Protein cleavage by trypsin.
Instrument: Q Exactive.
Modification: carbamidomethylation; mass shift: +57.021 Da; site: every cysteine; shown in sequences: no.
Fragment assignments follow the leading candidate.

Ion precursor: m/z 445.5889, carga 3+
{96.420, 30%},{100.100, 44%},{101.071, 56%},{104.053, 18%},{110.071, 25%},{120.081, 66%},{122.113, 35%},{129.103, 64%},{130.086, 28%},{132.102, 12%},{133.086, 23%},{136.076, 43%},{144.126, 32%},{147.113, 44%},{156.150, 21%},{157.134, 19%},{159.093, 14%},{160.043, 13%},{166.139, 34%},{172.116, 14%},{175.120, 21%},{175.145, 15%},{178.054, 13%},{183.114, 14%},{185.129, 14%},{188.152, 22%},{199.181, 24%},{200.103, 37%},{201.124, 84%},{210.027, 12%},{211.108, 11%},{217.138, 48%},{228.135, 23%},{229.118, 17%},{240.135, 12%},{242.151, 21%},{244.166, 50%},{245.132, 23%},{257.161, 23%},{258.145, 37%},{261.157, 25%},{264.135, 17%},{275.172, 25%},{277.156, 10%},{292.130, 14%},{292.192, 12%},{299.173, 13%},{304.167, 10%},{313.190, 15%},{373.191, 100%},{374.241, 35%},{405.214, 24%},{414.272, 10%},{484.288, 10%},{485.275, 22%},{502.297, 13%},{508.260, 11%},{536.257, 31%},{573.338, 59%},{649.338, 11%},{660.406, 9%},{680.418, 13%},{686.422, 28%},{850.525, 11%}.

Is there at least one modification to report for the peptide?
No reportable modification.

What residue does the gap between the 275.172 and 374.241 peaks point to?
Difference 99.069, in line with valine (V) (residue mass 99.068).

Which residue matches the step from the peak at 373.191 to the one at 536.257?
For a gap of 163.066, the match is tyrosine (Y), with residue mass 163.063.

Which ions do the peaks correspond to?
373.191 [b3]; 129.103 [y1-H2O]; 573.338 [y5]; 101.071 [immonium Q]; 217.138 [a2]; 147.113 [y1]; 136.076 [immonium Y]; 258.145 [y2-NH3]; 374.241 [y3]; 536.257 [b4]; 130.086 [y1-NH3]; 686.422 [y6]; 275.172 [y2]; 405.214 [IQY internal]; 257.161 [y2-H2O]; 245.132 [b2]; 485.275 [y4-NH3]; 104.053 [immonium M]; 313.190 [LAQ internal]; 299.173 [AQV internal]; 502.297 [y4]; 649.338 [b5]; 508.260 [a4]; 484.288 [y4-H2O]

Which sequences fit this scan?
MIQYLLAQVQK, 0.99

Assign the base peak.
m/z 373.191 represents b3, namely the first 3 residues (MIQ), charge 1+.

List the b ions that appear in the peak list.
b2, b3, b4 and b5.